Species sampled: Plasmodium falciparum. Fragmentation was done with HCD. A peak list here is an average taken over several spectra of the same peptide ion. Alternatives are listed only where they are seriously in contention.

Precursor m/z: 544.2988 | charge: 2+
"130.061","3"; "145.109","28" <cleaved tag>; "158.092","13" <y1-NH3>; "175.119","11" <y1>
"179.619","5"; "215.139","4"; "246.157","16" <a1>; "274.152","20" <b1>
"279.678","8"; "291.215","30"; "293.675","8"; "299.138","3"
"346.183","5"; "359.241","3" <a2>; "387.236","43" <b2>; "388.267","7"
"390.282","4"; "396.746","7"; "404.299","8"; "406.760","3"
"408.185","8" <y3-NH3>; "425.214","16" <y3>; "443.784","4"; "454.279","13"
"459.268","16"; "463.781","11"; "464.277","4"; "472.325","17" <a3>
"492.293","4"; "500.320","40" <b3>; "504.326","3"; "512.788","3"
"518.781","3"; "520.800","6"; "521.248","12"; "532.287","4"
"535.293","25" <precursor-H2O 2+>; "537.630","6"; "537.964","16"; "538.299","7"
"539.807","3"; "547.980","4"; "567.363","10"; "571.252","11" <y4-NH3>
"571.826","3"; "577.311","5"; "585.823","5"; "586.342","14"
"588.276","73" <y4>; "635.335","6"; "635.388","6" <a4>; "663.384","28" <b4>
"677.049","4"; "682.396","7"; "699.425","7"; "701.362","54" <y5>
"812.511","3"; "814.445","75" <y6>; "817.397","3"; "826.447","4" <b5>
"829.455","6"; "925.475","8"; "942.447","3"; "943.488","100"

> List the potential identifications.
#1 [+144.1021]-ELIYYSR (0.99)